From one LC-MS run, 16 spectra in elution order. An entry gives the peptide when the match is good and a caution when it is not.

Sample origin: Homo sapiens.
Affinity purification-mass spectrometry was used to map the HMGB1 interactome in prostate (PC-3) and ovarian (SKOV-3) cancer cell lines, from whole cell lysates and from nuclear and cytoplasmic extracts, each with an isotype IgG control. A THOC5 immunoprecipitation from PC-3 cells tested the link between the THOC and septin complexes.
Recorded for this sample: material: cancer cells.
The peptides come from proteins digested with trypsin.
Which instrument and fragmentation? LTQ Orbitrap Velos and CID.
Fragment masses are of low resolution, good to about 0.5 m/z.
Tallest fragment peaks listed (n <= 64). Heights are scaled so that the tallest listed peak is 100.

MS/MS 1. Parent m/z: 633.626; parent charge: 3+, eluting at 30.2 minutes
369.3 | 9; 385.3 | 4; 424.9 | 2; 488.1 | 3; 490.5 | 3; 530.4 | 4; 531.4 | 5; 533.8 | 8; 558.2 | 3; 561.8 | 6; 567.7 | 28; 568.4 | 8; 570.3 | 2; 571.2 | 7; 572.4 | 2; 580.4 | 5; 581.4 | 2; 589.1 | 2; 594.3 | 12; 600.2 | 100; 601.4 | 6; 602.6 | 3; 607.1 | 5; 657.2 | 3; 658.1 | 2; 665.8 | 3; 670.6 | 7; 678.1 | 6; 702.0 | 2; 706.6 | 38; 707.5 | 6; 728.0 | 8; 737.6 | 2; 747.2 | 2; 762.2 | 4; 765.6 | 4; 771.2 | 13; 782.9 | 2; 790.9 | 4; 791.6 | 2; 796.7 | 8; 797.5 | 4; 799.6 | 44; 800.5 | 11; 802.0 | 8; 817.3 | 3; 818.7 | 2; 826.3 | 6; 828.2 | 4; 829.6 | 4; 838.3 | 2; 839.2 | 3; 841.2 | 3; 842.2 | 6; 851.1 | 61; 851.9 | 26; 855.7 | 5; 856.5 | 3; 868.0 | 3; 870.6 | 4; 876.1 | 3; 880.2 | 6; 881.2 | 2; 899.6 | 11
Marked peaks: 369.3 = y5²⁺, 706.6 = y11²⁺, 771.2 = y12²⁺ +E, 799.6 = y13²⁺ +G, 851.1 = y14²⁺ +C, 567.7 = y14³⁺, 899.6 = y15²⁺ +P, 600.2 = y15³⁺, 488.1 = b5
Best candidate: TPCGEGSKTWDRFQMR [0.90]

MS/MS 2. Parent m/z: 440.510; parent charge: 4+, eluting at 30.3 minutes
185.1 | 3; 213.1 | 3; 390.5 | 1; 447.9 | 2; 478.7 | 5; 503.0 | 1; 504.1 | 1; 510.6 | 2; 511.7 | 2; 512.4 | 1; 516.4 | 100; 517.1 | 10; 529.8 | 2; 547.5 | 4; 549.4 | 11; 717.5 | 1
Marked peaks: no ion series assigned
Best candidate: unassigned

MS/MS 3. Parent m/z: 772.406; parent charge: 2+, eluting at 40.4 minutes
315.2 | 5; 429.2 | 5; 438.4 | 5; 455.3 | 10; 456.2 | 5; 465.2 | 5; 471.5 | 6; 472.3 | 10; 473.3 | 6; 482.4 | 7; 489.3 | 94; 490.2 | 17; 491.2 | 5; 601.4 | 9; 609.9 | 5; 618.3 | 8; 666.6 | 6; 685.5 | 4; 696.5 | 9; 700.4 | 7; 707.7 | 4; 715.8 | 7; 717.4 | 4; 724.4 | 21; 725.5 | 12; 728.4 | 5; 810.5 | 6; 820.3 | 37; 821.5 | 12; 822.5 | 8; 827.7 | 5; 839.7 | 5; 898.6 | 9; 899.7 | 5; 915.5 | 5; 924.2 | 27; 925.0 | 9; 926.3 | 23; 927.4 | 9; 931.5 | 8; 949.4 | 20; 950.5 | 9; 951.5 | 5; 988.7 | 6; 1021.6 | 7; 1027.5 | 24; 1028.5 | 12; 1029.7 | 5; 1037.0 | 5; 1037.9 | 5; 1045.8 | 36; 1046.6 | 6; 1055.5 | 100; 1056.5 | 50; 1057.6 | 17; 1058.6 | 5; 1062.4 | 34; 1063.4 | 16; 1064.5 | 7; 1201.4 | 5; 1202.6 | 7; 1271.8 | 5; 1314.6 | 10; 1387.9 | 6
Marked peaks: 489.3 = y4, 618.3 = y5 +E, 717.4 = y6 +V, 820.3 = y7 +C, 949.4 = y8 +E, 1062.4 = y9 +L, 609.9 = y10²⁺ +R, 715.8 = y12²⁺ +VL, 482.4 = b4, 724.4 = b6 +LE, 1055.5 = b9 +CVE, 1201.4 = y10-NH3, 1314.6 = y11-NH3, 465.2 = b4-NH3, 490.2 = y4+i, 725.5 = b6+i, 821.5 = y7+i, 950.5 = y8+i, 1056.5 = b9+i, 1063.4 = y9+i
Best candidate: IVLRLECVEPNCR [0.90]

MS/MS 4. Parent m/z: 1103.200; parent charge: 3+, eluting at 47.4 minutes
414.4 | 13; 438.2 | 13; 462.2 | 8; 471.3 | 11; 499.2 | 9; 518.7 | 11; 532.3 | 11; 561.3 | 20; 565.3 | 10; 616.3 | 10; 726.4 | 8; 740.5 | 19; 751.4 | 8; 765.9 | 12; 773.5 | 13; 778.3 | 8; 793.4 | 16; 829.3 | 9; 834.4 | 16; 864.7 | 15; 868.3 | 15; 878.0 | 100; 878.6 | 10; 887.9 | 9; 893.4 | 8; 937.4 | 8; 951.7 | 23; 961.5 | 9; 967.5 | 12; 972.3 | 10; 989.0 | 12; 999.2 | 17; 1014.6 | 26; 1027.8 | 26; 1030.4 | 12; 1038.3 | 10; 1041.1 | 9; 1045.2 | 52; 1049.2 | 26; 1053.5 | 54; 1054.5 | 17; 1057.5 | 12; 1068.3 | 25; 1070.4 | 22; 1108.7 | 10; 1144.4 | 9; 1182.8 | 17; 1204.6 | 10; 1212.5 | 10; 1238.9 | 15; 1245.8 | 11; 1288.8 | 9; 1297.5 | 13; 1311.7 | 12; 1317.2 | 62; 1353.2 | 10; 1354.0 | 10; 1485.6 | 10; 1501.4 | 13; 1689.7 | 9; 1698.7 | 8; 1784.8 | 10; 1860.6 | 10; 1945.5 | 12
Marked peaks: 462.2 = y4, 1144.4 = y11, 765.9 = y15²⁺, 887.9 = y17²⁺ +NE, 1030.4 = y20²⁺ +LAT, 878.0 = y26³⁺, 1045.2 = b31³⁺, 532.3 = y5-NH3, 878.6 = y9 or y17-H2O²⁺
Best candidate: FCRAQAPSSTISLATNEGCILEHSKGGSDTAR [0.85]

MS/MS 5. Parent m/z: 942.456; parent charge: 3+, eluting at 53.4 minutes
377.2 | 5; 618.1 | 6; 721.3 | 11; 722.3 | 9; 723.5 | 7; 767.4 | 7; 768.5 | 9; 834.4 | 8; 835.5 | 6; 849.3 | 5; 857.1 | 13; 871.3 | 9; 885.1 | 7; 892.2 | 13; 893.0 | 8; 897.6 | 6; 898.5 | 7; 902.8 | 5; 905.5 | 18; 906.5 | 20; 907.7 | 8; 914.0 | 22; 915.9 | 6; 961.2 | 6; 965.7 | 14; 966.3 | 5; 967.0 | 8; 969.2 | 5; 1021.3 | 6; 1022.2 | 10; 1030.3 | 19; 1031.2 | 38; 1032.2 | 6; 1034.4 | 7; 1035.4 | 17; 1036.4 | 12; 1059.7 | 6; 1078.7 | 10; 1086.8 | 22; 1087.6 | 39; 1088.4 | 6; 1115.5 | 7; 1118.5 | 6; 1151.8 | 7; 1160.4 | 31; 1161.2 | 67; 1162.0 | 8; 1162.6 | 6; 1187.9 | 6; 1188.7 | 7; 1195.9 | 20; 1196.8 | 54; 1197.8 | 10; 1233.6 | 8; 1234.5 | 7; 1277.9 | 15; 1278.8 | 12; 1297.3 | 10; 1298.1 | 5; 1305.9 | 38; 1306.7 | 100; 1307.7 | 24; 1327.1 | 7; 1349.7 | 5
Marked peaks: 721.3 = y6, 834.4 = y7 +L, 905.5 = y8 +A, 1034.4 = y9 +E, 1162.6 = y10 +K, 1233.6 = y11 +A, 892.2 = y16²⁺, 965.7 = y17²⁺ +F, 1030.3 = y18²⁺ +E, 1086.8 = y19²⁺ +I, 1160.4 = y20²⁺ +F, 1305.9 = y23²⁺ +GYA, 767.4 = b7, 961.2 = b17²⁺, 1195.9 = y21²⁺ or b22-H2O²⁺, 1234.5 = y11+i
Best candidate: SKGYAFIEFASFEDAKEALNSCNKR [0.90]

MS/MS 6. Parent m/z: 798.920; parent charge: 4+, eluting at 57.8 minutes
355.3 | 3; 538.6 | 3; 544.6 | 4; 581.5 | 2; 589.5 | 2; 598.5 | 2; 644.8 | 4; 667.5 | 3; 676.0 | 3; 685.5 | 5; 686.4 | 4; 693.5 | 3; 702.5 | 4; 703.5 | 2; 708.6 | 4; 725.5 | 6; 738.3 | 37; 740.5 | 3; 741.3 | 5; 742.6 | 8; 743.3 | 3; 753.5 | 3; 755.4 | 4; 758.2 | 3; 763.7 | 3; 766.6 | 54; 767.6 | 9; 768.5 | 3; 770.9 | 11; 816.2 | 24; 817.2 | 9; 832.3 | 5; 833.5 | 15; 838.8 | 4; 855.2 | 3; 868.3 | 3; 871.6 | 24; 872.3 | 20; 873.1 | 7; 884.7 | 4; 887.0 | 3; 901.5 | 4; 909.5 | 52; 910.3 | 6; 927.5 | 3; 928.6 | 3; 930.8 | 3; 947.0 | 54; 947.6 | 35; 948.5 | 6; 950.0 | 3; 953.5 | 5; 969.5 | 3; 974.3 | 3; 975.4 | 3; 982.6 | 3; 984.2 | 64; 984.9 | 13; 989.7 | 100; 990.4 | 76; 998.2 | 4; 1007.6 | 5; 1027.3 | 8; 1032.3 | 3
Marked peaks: 738.3 = y13²⁺, 766.6 = y14²⁺ +G, 816.2 = y15²⁺ +V, 833.5 = y22³⁺, 871.6 = y23³⁺ +D, 909.5 = y24³⁺ +L, 947.0 = y25³⁺ +L, 989.7 = y26³⁺ +Q, 1027.3 = y27³⁺ +I, 355.3 = b3 +IIQ, 581.5 = b5 +LL
Best candidate: IIQLLDDYPKCFIVGADNVGSKQMQQIR [0.90]

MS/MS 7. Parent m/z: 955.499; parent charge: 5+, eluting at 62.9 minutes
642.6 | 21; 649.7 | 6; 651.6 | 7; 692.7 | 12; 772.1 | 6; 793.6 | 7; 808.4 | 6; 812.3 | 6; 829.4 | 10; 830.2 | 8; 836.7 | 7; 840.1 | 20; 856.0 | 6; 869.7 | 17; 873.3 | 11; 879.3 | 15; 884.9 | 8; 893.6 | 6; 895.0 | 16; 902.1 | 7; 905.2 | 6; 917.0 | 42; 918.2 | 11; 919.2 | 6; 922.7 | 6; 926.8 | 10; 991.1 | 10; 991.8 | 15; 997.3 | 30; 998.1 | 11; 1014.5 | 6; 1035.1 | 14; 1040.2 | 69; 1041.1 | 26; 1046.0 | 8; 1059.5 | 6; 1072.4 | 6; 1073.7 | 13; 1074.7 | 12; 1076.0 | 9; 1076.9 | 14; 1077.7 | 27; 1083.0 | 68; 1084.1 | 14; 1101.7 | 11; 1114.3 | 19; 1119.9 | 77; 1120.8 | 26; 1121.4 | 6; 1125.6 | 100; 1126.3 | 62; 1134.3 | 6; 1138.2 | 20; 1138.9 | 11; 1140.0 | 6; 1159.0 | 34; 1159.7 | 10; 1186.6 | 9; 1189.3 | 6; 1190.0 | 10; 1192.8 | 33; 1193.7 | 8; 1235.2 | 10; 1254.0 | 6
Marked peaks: 1189.3 = y20²⁺, 997.3 = y25³⁺, 1040.2 = y26³⁺ +E, 1083.0 = y27³⁺ +Q, 1125.6 = y28³⁺ +Q, 1072.4 = b9, 651.6 = b11²⁺ +QT, 893.6 = b15²⁺
Best candidate: LLQLKSEEMQTVQQEQLLQETQALQQSFLSEKDSLLQRER [0.90]

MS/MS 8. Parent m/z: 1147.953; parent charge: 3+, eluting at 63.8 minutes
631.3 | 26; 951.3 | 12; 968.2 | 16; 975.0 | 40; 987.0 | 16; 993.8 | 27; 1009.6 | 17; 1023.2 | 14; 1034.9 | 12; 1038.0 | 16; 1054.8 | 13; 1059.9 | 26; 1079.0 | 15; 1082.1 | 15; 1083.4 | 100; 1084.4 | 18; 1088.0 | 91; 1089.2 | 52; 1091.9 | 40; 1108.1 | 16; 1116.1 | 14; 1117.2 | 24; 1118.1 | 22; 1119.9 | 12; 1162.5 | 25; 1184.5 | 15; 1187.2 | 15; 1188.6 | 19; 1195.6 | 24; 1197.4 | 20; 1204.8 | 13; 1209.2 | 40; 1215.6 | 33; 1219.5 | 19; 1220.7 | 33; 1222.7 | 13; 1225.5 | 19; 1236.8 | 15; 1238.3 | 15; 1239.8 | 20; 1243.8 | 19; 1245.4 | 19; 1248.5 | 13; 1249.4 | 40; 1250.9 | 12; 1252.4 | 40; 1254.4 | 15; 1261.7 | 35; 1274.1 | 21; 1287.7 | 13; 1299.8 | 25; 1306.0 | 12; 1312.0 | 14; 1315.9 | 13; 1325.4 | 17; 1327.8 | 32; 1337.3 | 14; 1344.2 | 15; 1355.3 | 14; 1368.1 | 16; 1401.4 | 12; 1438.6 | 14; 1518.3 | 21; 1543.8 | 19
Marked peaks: no ion series assigned
Best candidate: not identified

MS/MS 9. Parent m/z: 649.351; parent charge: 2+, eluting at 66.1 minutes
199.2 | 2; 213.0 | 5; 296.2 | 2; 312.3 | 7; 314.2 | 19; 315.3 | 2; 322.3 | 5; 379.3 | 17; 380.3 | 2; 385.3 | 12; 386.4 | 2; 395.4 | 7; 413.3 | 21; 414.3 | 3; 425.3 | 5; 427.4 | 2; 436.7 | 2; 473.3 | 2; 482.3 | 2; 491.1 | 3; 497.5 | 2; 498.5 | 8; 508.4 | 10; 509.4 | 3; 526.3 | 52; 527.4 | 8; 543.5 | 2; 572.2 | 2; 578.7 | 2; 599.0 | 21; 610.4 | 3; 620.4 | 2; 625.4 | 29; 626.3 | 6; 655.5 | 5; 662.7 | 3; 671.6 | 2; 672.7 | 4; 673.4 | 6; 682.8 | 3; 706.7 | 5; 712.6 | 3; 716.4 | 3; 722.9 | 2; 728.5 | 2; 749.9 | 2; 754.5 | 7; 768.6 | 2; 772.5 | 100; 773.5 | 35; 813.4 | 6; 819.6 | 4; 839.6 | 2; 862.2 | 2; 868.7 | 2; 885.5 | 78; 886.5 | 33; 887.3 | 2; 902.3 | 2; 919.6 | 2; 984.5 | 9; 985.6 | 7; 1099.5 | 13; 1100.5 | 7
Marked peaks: no ion series assigned
Best candidate: no reliable match

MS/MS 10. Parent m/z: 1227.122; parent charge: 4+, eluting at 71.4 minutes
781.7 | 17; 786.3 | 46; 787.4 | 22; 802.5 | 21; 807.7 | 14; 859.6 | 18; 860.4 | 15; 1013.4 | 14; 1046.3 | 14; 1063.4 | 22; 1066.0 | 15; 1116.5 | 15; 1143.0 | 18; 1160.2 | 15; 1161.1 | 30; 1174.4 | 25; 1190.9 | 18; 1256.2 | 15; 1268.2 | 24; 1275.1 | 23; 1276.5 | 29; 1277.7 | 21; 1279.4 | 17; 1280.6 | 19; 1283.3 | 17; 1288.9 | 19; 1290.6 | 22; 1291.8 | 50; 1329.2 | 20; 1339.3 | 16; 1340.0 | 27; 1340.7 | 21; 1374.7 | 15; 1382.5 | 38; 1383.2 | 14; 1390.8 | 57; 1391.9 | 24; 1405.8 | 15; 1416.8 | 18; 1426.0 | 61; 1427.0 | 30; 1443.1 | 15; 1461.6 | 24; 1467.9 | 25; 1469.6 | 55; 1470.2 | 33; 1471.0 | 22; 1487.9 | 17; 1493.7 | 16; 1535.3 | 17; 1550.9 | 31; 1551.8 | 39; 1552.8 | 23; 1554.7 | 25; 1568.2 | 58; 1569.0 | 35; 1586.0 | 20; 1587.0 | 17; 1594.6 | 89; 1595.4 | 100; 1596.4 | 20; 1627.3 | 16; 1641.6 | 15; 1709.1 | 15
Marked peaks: no ion series assigned
Best candidate: no peptide assigned

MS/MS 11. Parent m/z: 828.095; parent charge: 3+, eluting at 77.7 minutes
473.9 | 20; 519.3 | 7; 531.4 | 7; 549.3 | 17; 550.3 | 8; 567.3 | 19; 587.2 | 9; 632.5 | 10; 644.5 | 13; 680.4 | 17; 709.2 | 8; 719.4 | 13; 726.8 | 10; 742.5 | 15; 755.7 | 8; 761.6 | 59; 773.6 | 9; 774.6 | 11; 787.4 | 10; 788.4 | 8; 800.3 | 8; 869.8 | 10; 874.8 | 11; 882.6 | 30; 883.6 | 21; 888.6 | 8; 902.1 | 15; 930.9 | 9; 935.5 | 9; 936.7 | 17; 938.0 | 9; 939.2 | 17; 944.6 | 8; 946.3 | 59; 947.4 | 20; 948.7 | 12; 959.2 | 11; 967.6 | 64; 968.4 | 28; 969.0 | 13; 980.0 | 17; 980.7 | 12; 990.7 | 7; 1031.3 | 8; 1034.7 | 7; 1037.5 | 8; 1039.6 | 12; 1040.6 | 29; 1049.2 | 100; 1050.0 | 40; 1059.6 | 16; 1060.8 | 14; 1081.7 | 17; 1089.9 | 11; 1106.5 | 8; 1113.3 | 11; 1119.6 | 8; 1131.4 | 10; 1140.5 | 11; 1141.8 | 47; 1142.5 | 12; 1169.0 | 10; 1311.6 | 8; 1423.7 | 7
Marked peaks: 567.3 = y5, 680.4 = y6 +I, 946.3 = y8 +HE, 473.9 = y8²⁺, 1059.6 = y9 +I, 644.5 = y11²⁺ +DL, 709.2 = y12²⁺ +E, 774.6 = y13²⁺ +M, 882.6 = y15²⁺ +IC, 939.2 = y16²⁺ +I, 967.6 = y17²⁺ +G, 1049.2 = y18²⁺ +Y, 1113.3 = y19²⁺ +K, 1141.8 = y20²⁺ +G, 761.6 = y20³⁺, 549.3 = b5, 719.4 = b7 +GI, 935.5 = b9 +IC, 1423.7 = b13, 902.1 = b16²⁺ +IHE, 1140.5 = b20²⁺, 531.4 = b5-H2O, 1081.7 = b19-H2O²⁺, 947.4 = y8+i
Best candidate: SLGKYGIICMEDLIHEIYTVGK [0.90]

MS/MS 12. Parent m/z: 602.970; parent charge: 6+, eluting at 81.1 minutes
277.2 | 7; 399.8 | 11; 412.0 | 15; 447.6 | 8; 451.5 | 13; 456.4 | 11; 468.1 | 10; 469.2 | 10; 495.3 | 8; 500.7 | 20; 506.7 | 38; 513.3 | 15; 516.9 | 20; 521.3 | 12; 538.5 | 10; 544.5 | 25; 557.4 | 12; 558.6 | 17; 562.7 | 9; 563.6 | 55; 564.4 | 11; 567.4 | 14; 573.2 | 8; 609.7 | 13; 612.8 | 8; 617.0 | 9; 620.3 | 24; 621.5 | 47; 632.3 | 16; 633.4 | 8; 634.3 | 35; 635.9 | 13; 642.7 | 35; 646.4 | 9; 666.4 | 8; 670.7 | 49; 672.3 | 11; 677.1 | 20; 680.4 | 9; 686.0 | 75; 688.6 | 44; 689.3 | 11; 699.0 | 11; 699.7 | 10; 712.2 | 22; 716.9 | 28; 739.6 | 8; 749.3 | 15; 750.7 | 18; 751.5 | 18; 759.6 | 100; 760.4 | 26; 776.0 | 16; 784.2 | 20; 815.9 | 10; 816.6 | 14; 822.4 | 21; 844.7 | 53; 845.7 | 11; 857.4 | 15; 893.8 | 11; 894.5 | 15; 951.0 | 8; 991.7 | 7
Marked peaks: 621.5 = y11²⁺, 686.0 = y12²⁺ +E, 759.6 = y13²⁺ +F, 844.7 = y15²⁺ +GL, 634.3 = y17³⁺ +LV, 688.6 = y18³⁺ +Y, 521.3 = b5, 620.3 = b6 +V, 751.5 = b7 +M, 822.4 = b8 +A, 857.4 = b16²⁺
Best candidate: FQSSAVMALQEASEAYLVGLFEDTNLCAIHAKR [0.90]

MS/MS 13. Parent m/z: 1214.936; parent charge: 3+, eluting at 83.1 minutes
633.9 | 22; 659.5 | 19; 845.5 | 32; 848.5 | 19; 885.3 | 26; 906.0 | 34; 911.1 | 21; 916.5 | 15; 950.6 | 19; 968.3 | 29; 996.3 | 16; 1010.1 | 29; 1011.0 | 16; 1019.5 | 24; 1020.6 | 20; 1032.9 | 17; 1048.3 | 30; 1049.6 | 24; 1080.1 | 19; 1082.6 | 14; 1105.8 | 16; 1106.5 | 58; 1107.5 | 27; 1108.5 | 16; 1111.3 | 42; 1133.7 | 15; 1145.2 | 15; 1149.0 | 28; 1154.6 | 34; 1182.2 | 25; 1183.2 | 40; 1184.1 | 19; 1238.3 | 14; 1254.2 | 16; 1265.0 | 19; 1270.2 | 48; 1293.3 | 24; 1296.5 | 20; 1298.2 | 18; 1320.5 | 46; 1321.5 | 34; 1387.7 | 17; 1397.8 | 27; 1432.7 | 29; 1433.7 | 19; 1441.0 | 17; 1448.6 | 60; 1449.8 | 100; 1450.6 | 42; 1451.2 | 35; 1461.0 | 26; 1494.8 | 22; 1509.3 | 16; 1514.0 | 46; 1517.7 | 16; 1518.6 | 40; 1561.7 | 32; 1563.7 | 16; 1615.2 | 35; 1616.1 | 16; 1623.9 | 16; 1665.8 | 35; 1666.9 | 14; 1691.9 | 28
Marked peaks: 845.5 = y6, 916.5 = y7 +A, 1019.5 = y8 +C, 1106.5 = y9 +S, 1320.5 = y11 +DV, 1448.6 = y12 +Q, 1561.7 = y13 +I, 1182.2 = y20²⁺, 1298.2 = y22²⁺ +TM, 1449.8 = y25²⁺ +GFV, 1514.0 = y26²⁺ +K, 1615.2 = y28²⁺ +SD, 1665.8 = y29²⁺ +T, 1494.8 = b14, 1623.9 = b15 +E, 1020.6 = y8+i, 1107.5 = y9+i, 1321.5 = y11+i
Best candidate: SLITSDKGFVTMTLESLEEIQDVSCAWKELNR [0.90]

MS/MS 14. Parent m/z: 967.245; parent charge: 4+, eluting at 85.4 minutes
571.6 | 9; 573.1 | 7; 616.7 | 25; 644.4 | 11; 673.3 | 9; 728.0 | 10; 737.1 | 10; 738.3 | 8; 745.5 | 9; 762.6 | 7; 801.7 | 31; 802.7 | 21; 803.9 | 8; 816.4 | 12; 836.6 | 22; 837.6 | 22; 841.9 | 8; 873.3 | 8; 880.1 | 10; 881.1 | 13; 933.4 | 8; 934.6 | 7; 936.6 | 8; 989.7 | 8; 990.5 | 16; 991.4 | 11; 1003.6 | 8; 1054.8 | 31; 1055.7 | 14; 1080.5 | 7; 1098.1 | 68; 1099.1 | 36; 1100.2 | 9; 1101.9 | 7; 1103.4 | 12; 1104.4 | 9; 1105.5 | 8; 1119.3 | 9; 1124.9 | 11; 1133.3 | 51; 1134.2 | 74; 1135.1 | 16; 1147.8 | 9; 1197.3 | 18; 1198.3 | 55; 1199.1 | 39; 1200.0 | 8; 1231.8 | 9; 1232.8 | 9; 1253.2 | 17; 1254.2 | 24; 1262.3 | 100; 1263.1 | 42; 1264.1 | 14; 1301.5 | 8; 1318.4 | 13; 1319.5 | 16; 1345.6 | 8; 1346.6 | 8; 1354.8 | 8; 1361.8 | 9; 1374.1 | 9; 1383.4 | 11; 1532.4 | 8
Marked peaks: 1361.8 = y12, 989.7 = y18²⁺, 1133.3 = y21²⁺ +ASE, 990.5 = b9, 1103.4 = b10 +I, 1231.8 = b12 +GA, 616.7 = b12²⁺, 737.1 = b14²⁺ +LQ, 801.7 = b15²⁺ +E, 991.4 = b9+i, 1104.4 = b10+i
Best candidate: TDLRFQSAAIGALQEASEAYLVGLFEDTNLCAIHAK [0.90]

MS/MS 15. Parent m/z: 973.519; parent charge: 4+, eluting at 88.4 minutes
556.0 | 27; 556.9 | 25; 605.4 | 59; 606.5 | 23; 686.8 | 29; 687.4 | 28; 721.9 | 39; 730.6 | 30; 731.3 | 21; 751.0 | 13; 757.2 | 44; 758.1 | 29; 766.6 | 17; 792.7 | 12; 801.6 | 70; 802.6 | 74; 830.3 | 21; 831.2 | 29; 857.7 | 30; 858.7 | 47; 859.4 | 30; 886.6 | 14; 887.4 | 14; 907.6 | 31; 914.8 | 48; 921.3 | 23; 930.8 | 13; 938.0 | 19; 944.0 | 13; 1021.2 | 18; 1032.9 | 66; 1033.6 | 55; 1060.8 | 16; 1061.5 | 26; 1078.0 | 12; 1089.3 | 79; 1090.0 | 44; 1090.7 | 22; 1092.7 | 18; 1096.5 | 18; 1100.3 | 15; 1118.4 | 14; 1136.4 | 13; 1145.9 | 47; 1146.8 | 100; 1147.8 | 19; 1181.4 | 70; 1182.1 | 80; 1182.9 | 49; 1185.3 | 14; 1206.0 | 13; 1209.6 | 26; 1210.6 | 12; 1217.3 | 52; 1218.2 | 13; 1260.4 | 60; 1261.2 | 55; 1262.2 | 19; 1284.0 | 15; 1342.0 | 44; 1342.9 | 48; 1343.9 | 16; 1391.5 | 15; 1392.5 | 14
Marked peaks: 1089.3 = y20²⁺, 1145.9 = y21²⁺ +I, 1181.4 = y22²⁺ +A, 1260.4 = y24²⁺ +SA, 1342.0 = y25²⁺ +Y, 1391.5 = y26²⁺ +V, 556.0 = b12²⁺, 1209.6 = b13 +V, 605.4 = b13²⁺, 686.8 = b14²⁺ +Y, 730.6 = b15²⁺ +S, 801.6 = b17²⁺ +AA, 914.8 = b19²⁺ +IL, 1060.8 = b21²⁺ +EY, 802.6 = b24³⁺ +LTA, 886.6 = y17²⁺ or y9-NH3, 1032.9 = y19²⁺ or y30³⁺, 1210.6 = b13+i
Best candidate: TTSHGRVGATAAVYSAAILEYLTAEVLELAGNASKDLK [0.90]

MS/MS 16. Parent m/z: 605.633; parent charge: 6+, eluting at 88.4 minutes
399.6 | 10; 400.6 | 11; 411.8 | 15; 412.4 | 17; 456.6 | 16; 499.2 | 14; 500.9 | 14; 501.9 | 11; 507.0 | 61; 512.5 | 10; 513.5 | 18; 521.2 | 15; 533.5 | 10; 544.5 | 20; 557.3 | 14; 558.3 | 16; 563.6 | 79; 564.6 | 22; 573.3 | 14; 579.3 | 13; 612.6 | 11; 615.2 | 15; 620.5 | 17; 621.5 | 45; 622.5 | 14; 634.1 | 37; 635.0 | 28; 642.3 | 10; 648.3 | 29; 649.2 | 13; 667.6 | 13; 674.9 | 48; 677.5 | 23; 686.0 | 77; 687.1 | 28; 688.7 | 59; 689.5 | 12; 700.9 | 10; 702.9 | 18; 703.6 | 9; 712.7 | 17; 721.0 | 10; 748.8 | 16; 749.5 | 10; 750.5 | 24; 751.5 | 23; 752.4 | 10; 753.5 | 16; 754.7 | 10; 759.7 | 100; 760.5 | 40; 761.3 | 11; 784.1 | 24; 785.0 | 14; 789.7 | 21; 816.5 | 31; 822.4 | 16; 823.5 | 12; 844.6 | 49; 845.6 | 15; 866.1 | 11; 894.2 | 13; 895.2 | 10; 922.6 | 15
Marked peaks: 621.5 = y11²⁺, 686.0 = y12²⁺ +E, 844.6 = y15²⁺ +GLF, 894.2 = y16²⁺ +V, 634.1 = y17³⁺ +L, 688.7 = y18³⁺ +Y, 521.2 = b5, 822.4 = b8 +VMA
Best candidate: FQSSAVMALQEACEAYLVGLFEDTNLCAIHAKR [0.90]